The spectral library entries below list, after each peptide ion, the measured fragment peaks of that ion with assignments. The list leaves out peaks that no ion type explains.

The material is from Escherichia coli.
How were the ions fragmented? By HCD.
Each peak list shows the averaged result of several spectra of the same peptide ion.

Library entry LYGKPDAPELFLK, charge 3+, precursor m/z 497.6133
129.102 / 100 (y(1)-H2O)
136.076 / 64 (immonium Y)
1029.561 / 38 (y(9))
186.124 / 36 (GK internal)
249.160 / 31 (a(2))
120.081 / 27 (immonium F)
746.446 / 15 (y(6))
147.113 / 15 (y(1))
817.482 / 12 (y(7))
515.285 / 11 (y(9)++)
130.086 / 9 (y(1)-NH3)
213.087 / 8 (PD internal)
260.197 / 8 (y(2))
520.349 / 7 (y(4))
340.186 / 6 (PEL internal)
932.508 / 6 (y(8))
407.265 / 6 (y(3))
227.102 / 6 (PE internal)
349.187 / 5 (YGK internal)
373.726 / 5 (y(6)++)
487.255 / 4 (PELF internal)
169.097 / 4 (AP internal)
689.375 / 4 (y(12)++)
623.303 / 4 (PDAPEL internal)
649.392 / 4 (y(5))
277.154 / 3 (b(2))
971.482 / 3 (b(9))
185.092 / 3 (PD-CO internal)
141.102 / 3 (AP-CO internal)
510.220 / 3 (PDAPE internal)
745.387 / 2 (b(7))
199.108 / 2 (PE-CO internal)
600.339 / 2 (PELFL internal)
579.332 / 2 (y(10)++)
1011.548 / 2 (y(9)-H2O)
221.092 / 2 (YG internal)
607.841 / 2 (y(11)++)
193.097 / 2 (YG-CO internal)
243.134 / 2 (EL internal)
398.204 / 1 (GKPD internal)
242.186 / 1 (y(2)-H2O)
Estimated probability: 99%

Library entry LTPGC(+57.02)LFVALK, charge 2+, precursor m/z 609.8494
120.081 / 100 (immonium F)
147.113 / 52 (y(1))
187.144 / 43 (a(2))
129.102 / 39 (y(1)-H2O)
315.112 / 39 (PGC(+57.02) internal)
575.263 / 31 (PGC(+57.02)LF internal)
130.086 / 30 (y(1)-NH3)
907.508 / 28 (y(8))
428.196 / 25 (PGC(+57.02)L internal)
215.139 / 24 (b(2))
430.303 / 23 (y(4))
331.234 / 18 (y(3))
260.197 / 18 (y(2))
502.784 / 14 (y(9)++)
674.331 / 14 (PGC(+57.02)LFV internal)
577.372 / 13 (y(5))
197.129 / 12 (b(2)-H2O)
1004.562 / 11 (y(9))
331.144 / 10 (GC(+57.02)L internal)
850.487 / 9 (y(7))
690.453 / 9 (y(6))
421.190 / 8 (C(+57.02)LF internal)
133.043 / 8 (immonium C(cam))
318.182 / 8 (FVA internal)
478.214 / 7 (GC(+57.02)LF internal)
Estimated probability: 99%

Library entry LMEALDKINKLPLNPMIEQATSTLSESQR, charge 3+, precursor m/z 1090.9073
1336.645 / 100 (y(12))
1008.502 / 85 (y(9))
1079.540 / 81 (y(10))
1677.826 / 75 (y(15))
1269.732 / 56 (b(11))
1207.599 / 55 (y(11))
1449.728 / 51 (y(13))
907.453 / 46 (y(8))
839.415 / 35 (y(15)++)
1593.913 / 33 (b(14))
606.287 / 31 (y(5))
1001.504 / 27 (y(18)++)
245.133 / 24 (b(2))
820.423 / 23 (y(7))
445.215 / 21 (b(4))
914.508 / 20 (b(8))
1251.726 / 19 (b(11)-H2O)
719.375 / 18 (y(6))
390.214 / 18 (y(3))
374.178 / 16 (b(3))
1085.244 / 16 (precursor-NH3+++)
2002.013 / 15 (y(18))
1791.873 / 15 (y(16))
1028.550 / 15 (b(9))
911.508 / 13 (b(16)++)
968.052 / 13 (b(17)++)
1156.641 / 13 (b(10))
1096.601 / 13 (b(19)++)
797.459 / 12 (b(14)++)
244.131 / 12 (DK internal)
1032.576 / 12 (b(18)++)
1190.582 / 12 (y(11)-NH3)
789.447 / 12 (b(14)-NH3++ iso1)
229.102 / 11 (PM internal)
915.499 / 11 (b(8) iso1)
1319.643 / 11 (y(12)-H2O iso1)
558.299 / 11 (b(5))
673.330 / 11 (b(6))
1479.874 / 10 (b(13))
1480.858 / 10 (b(13) iso1)
1318.645 / 10 (y(12)-H2O)
471.230 / 10 (PMIE internal)
1357.230 / 9 (y(24)++)
788.945 / 9 (b(14)-NH3++)
Estimated probability: 99%

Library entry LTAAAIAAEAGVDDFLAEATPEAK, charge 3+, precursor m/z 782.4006
444.245 / 100 (y(4))
120.081 / 78 (immonium F)
816.409 / 73 (y(8))
745.371 / 38 (y(7))
218.150 / 29 (y(2))
545.293 / 29 (y(5))
616.330 / 28 (y(6))
428.250 / 28 (b(5))
929.494 / 26 (y(9))
129.102 / 19 (y(1)-H2O)
410.240 / 16 (b(5)-H2O)
541.334 / 16 (b(6))
298.140 / 16 (PEA internal)
147.113 / 14 (y(1))
315.166 / 14 (TAAA internal)
201.124 / 13 (y(2)-NH3)
227.103 / 13 (PE internal)
215.139 / 13 (b(2))
268.165 / 13 (b(3)-H2O)
197.129 / 12 (b(2)-H2O)
1306.616 / 11 (y(12))
812.450 / 10 (b(9))
244.129 / 10 (TAA internal)
612.373 / 10 (b(7))
727.364 / 10 (y(7)-H2O)
523.324 / 9 (b(6)-H2O)
357.214 / 9 (b(4))
940.508 / 9 (b(11))
214.119 / 9 (AAA internal)
1269.631 / 8 (b(14))
798.399 / 8 (y(8)-H2O)
187.144 / 7 (a(2))
102.055 / 7 (immonium E)
683.410 / 7 (b(8))
130.087 / 7 (y(1)-NH3)
883.487 / 7 (b(10))
400.255 / 7 (a(5))
Estimated probability: 99%